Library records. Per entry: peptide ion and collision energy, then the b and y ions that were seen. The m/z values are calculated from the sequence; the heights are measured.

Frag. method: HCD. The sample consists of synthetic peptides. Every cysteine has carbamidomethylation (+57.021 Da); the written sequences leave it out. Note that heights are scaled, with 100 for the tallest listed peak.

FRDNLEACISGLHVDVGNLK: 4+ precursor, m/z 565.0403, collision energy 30
-----
mz=147.113 int=29.0 = y1
mz=216.134 int=3.4 = y4++
mz=260.197 int=7.3 = y2
mz=374.240 int=4.8 = y3
mz=388.190 int=5.9 = b6++
mz=419.204 int=2.3 = b3
mz=423.709 int=5.7 = b7++
mz=431.261 int=7.5 = y4
mz=441.246 int=27.8 = y8++
mz=471.250 int=10.7 = y13+++
mz=497.788 int=4.1 = y9++
mz=503.724 int=3.2 = b8++
mz=526.298 int=20.3 = y10++
mz=530.330 int=15.6 = y5
mz=533.247 int=50.0 = b4
mz=538.268 int=9.5 = b14+++
mz=569.814 int=100.0 = y11++
mz=626.356 int=57.5 = y12++
mz=645.357 int=23.4 = y6
mz=646.331 int=51.9 = b5
mz=706.372 int=41.3 = y13++
mz=741.890 int=46.6 = y14++
mz=744.425 int=14.9 = y7
mz=775.373 int=39.6 = b6
mz=806.412 int=7.2 = y15++
mz=846.410 int=20.2 = b7
mz=881.484 int=13.8 = y8
mz=942.457 int=4.6 = b17++
mz=1006.441 int=6.6 = b8
mz=1051.589 int=4.7 = y10
mz=1138.621 int=9.1 = y11
-----

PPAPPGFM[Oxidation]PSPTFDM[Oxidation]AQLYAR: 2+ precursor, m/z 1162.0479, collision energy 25
-----
mz=175.119 int=0.5 = y1
mz=195.113 int=0.4 = b2
mz=266.150 int=0.5 = b3
mz=363.203 int=0.5 = b4
mz=664.345 int=0.6 = b7
mz=811.381 int=1.2 = b8
mz=868.435 int=2.2 = y7
mz=980.950 int=0.5 = y17++
mz=1029.477 int=13.2 = y18++
mz=1064.995 int=5.4 = y19++
mz=1113.522 int=1.7 = y20++
mz=1130.530 int=100.0 = y9
mz=1328.630 int=0.4 = y11
mz=1455.661 int=1.5 = b14
mz=1512.715 int=1.2 = y13
-----

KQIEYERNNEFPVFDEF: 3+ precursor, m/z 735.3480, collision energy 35
-----
mz=166.086 int=100.0 = y1
mz=257.161 int=7.6 = b2
mz=295.129 int=5.9 = y2
mz=370.245 int=7.9 = b3
mz=410.156 int=2.7 = y3
mz=499.287 int=3.9 = b4
mz=531.272 int=2.4 = b8++
mz=588.294 int=14.0 = b9++
mz=652.815 int=54.2 = b10++
mz=726.349 int=66.7 = b11++
mz=774.876 int=29.6 = b12++
mz=824.410 int=24.6 = b13++
mz=897.944 int=3.8 = b14++
mz=955.458 int=8.9 = b15++
mz=1451.691 int=4.4 = b11
-----

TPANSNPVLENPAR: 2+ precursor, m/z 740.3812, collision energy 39
-----
mz=175.119 int=79.6 = y1
mz=199.108 int=44.1 = b2
mz=270.145 int=24.1 = b3
mz=343.209 int=17.7 = y3
mz=384.188 int=13.2 = b4
mz=457.252 int=34.8 = y4
mz=586.294 int=21.4 = y5
mz=699.378 int=22.5 = y6
mz=798.447 int=14.6 = y7
mz=895.500 int=100.0 = y8
mz=1009.543 int=15.4 = y9
mz=1096.575 int=19.4 = y10
mz=1210.617 int=21.9 = y11
mz=1281.655 int=19.3 = y12
-----

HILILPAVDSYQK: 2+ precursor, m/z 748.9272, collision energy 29
-----
mz=147.113 int=21.0 = y1
mz=251.150 int=100.0 = b2
mz=275.171 int=4.1 = y2
mz=364.234 int=34.0 = b3
mz=477.318 int=39.0 = b4
mz=525.267 int=13.8 = y4
mz=590.402 int=31.5 = b5
mz=640.294 int=11.4 = y5
mz=810.399 int=4.5 = y7
mz=907.452 int=75.6 = y8
mz=1020.536 int=28.1 = y9
mz=1133.620 int=19.9 = y10
mz=1222.683 int=4.9 = b11
mz=1246.704 int=63.1 = y11
mz=1359.788 int=5.4 = y12
-----

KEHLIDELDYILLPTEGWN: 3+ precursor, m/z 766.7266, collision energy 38
-----
mz=133.061 int=92.6 = y1
mz=198.106 int=4.6 = b3++
mz=258.145 int=4.1 = b2
mz=319.140 int=12.7 = y2
mz=368.703 int=8.3 = b6++
mz=395.204 int=13.8 = b3
mz=433.224 int=18.2 = b7++
mz=489.766 int=18.3 = b8++
mz=508.288 int=28.0 = b4
mz=547.280 int=100.0 = b9++
mz=621.372 int=34.6 = b5
mz=628.812 int=97.4 = b10++
mz=685.354 int=40.6 = b11++
mz=703.305 int=33.6 = y6
mz=736.399 int=26.9 = b6
mz=741.896 int=13.2 = b12++
mz=816.389 int=9.6 = y7
mz=865.441 int=28.1 = b7
mz=978.525 int=25.8 = b8
mz=1093.552 int=93.2 = b9
mz=1256.616 int=78.9 = b10
mz=1369.700 int=31.6 = b11
mz=1482.784 int=6.8 = b12
-----

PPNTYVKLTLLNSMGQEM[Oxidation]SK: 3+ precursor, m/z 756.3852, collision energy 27
-----
mz=147.113 int=13.9 = y1
mz=234.145 int=13.6 = y2
mz=381.180 int=8.8 = y3
mz=410.203 int=8.5 = b4
mz=457.261 int=27.6 = b8++
mz=507.785 int=19.6 = b9++
mz=510.223 int=13.0 = y4
mz=564.327 int=16.0 = b10++
mz=573.267 int=14.3 = b5
mz=620.869 int=34.6 = b11++
mz=638.281 int=14.5 = y5
mz=672.335 int=70.6 = b6
mz=677.890 int=24.3 = b12++
mz=695.303 int=80.9 = y6
mz=798.410 int=8.3 = y14++
mz=800.430 int=18.4 = b7
mz=826.343 int=45.0 = y7
mz=913.375 int=62.6 = y8
mz=943.988 int=9.5 = b17++
mz=1014.562 int=9.2 = b9
mz=1027.418 int=100.0 = y9
mz=1037.021 int=11.8 = y18++
mz=1085.548 int=13.3 = y19++
mz=1140.502 int=50.8 = y10
mz=1253.586 int=11.5 = y11
mz=1354.634 int=12.9 = y12
-----

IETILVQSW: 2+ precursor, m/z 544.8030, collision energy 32
-----
mz=205.097 int=100.0 = y1
mz=243.134 int=21.2 = b2
mz=292.129 int=81.5 = y2
mz=344.182 int=43.8 = b3
mz=457.266 int=40.5 = b4
mz=570.350 int=24.7 = b5
-----

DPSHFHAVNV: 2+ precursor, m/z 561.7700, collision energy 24
-----
mz=118.086 int=1.9 = y1
mz=213.087 int=3.0 = b2
mz=232.129 int=55.2 = y2
mz=300.119 int=3.4 = b3
mz=331.198 int=7.2 = y3
mz=361.156 int=4.3 = b6++
mz=396.675 int=20.5 = b7++
mz=402.235 int=4.7 = y4
mz=412.214 int=3.0 = y7++
mz=437.178 int=3.9 = b4
mz=446.209 int=43.9 = b8++
mz=455.730 int=10.3 = y8++
mz=503.230 int=100.0 = b9++
mz=504.257 int=92.7 = y9++
mz=584.246 int=3.5 = b5
mz=686.362 int=6.3 = y6
mz=721.305 int=10.6 = b6
mz=792.342 int=21.8 = b7
mz=823.421 int=6.5 = y7
mz=891.411 int=63.3 = b8
mz=910.453 int=5.3 = y8
mz=1005.454 int=3.6 = b9
-----

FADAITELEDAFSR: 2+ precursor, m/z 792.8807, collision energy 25
-----
mz=175.119 int=4.4 = y1
mz=219.113 int=8.2 = b2
mz=262.151 int=8.0 = y2
mz=334.140 int=28.1 = b3
mz=405.177 int=47.1 = b4
mz=409.219 int=6.9 = y3
mz=480.257 int=5.7 = y4
mz=518.261 int=24.5 = b5
mz=595.283 int=12.1 = y5
mz=619.309 int=7.1 = b6
mz=724.326 int=25.6 = y6
mz=748.351 int=8.5 = b7
mz=837.410 int=28.5 = y7
mz=861.435 int=7.0 = b8
mz=966.453 int=22.1 = y8
mz=1067.500 int=100.0 = y9
mz=1176.542 int=2.6 = b11
mz=1180.584 int=23.1 = y10
mz=1251.622 int=7.4 = y11
mz=1366.649 int=9.6 = y12
-----

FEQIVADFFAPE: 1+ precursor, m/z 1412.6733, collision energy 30
-----
mz=245.113 int=24.9 = y2
mz=277.118 int=25.1 = b2
mz=316.150 int=5.1 = y3
mz=405.177 int=100.0 = b3
mz=518.261 int=43.1 = b4
mz=617.329 int=20.8 = b5
mz=688.366 int=11.0 = b6
mz=803.393 int=13.1 = b7
mz=950.462 int=12.7 = b8
mz=1008.504 int=1.0 = y9
mz=1097.530 int=4.5 = b9
mz=1168.567 int=1.7 = b10
-----

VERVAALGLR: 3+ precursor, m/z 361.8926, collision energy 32
-----
mz=144.605 int=0.6 = y2++
mz=173.116 int=0.2 = y3++
mz=175.119 int=42.2 = y1
mz=193.113 int=2.4 = b3++
mz=229.118 int=2.3 = b2
mz=229.658 int=2.4 = y4++
mz=242.648 int=1.4 = b4++
mz=278.166 int=1.7 = b5++
mz=288.203 int=7.6 = y2
mz=313.685 int=0.3 = b6++
mz=345.224 int=100.0 = y3
mz=385.219 int=23.1 = b3
mz=428.280 int=25.9 = y8++
mz=455.279 int=0.2 = b9++
mz=458.309 int=41.8 = y4
mz=484.288 int=15.7 = b4
mz=492.801 int=66.7 = y9++
mz=529.346 int=24.9 = y5
mz=555.325 int=32.9 = b5
mz=600.383 int=13.0 = y6
mz=626.362 int=48.7 = b6
mz=699.451 int=8.6 = y7
mz=739.446 int=0.3 = b7
-----

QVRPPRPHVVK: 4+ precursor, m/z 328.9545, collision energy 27
-----
mz=147.113 int=100.0 = y1
mz=173.128 int=25.0 = y3++
mz=246.181 int=70.2 = y2
mz=290.184 int=20.1 = y5++
mz=310.527 int=27.3 = y8+++
mz=345.250 int=27.3 = y3
mz=389.568 int=16.6 = b10+++
mz=395.584 int=27.1 = y10+++
mz=416.761 int=49.6 = y7++
mz=465.288 int=31.0 = y8++
mz=484.780 int=18.5 = b8++
mz=579.361 int=18.9 = y5
-----